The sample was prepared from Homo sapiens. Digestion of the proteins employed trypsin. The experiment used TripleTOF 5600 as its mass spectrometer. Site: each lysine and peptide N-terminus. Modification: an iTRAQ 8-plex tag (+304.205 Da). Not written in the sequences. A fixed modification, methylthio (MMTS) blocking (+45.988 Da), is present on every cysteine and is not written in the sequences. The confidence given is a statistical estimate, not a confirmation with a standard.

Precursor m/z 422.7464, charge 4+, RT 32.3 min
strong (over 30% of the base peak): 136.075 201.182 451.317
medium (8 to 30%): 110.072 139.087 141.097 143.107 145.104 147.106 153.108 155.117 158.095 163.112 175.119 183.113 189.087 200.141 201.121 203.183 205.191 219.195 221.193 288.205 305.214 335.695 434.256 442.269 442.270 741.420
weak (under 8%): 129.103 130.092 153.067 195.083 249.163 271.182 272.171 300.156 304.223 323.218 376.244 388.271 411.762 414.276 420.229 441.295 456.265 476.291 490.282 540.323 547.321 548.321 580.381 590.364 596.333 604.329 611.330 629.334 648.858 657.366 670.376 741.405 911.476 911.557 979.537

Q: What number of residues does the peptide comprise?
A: The peptide is 9 residues long.

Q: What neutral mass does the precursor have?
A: 1686.956 Da = 4 × (m/z − 1.00728).

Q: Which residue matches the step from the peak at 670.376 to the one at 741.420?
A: Peak-to-peak difference 71.044; matches alanine (A), residue mass 71.037.

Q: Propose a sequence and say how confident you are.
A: HVEAVAYYK
Est. probability: 0.95

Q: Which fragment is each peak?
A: 451.32: y1, 442.27: b1, 670.38: b3, 335.70: b3++, 741.42: b4, 456.27: b6++, 414.28: a1, 300.16: int(VEA), 110.07: immonium H, 136.08: immonium Y, 305.21: cleaved tag

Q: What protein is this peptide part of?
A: Small glutamine-rich tetratricopeptide repeat-containing protein alpha (SGTA, O43765), residues 175 to 183.

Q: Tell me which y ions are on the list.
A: y1.